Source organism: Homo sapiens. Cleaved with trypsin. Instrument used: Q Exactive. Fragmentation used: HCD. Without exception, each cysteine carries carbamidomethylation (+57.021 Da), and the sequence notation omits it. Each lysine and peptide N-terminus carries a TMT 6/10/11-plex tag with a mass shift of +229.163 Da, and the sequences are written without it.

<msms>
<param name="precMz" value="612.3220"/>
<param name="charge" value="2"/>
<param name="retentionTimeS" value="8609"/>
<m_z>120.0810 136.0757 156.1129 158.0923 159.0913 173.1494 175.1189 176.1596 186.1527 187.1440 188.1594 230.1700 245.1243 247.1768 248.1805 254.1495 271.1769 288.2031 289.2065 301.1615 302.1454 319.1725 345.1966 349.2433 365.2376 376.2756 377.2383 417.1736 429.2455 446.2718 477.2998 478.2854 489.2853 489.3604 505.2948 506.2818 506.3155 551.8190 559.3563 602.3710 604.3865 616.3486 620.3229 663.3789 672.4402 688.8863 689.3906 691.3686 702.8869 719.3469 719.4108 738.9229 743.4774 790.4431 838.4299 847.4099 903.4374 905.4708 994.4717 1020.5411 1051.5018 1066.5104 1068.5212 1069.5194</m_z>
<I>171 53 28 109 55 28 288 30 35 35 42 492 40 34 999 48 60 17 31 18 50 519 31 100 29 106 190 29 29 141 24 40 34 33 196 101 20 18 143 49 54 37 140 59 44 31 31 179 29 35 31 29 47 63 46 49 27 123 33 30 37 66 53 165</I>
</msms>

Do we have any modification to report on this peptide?
No, there is none to report.

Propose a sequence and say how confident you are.
FQWVDGSR
Reliability: 0.99

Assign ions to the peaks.
319.1725 y3, 230.1700 cleaved tag, 175.1189 y1, 505.2948 b2, 377.2383 b1, 120.0810 imm. F, 905.4708 b5, 158.0923 y1-NH3, 349.2433 a1, 790.4431 b4, 663.3789 a3, 159.0913 imm. W, 302.1454 y3-NH3, 847.4099 y7, 245.1243 y2-NH3, 719.3469 y6, 417.1736 y4-NH3, 477.2998 a2, 301.1615 y3-H2O